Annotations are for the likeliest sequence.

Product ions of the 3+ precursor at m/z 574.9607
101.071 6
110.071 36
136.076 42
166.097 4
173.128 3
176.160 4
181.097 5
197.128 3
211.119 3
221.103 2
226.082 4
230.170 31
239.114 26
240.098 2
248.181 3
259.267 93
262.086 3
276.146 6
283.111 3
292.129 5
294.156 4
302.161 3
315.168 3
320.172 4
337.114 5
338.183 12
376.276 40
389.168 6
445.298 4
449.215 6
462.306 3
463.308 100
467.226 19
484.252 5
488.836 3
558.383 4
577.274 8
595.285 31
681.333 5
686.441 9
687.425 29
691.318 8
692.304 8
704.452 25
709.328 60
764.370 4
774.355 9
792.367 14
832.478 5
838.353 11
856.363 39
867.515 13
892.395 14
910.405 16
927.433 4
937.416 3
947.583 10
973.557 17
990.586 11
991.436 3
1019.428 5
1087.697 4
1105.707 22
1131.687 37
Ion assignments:
mz,ion
376.276,y1
463.308,y2
704.452,y4
867.515,y5
239.114,b2
338.183,b3
467.226,b4
595.285,b5
709.328,b6
856.363,b7
1019.428,b8
445.298,y2-H2O
558.383,y3-H2O
686.441,y4-H2O
687.425,y4-NH3
221.103,b2-H2O
320.172,b3-H2O
449.215,b4-H2O
577.274,b5-H2O
691.318,b6-H2O
692.304,b6-NH3
792.367,b7-CH4SO
838.353,b7-H2O
211.119,a2
681.333,a6
991.436,a8
262.086,internal NM[+15.9949]
292.129,internal YQ
101.071,Imm-Q
110.071,Imm-H
136.076,Imm-Y
230.170,cleaved tag
Likeliest peptide: HTVEQNM[+15.9949]YQLSK[+229.1629] (prob. 99%)
Modifications: oxidation on M7 and a TMT 6/10/11-plex tag on K12; Theoretical neutral mass: 1721.8610 Da; Precursor error: -0.4 ppm; Intensity explained: 66%; Protein match: ATP-dependent 6-phosphofructokinase (pfkA, O34529); Neutral mass: 1721.860 Da; Order taken from the database: H1-T2, Q9-L10

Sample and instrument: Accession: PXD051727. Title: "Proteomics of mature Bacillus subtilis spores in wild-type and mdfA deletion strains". Source species: Bacillus subtilis PY79. The digest was prepared with trypsin. Analysis was carried out on Orbitrap Fusion.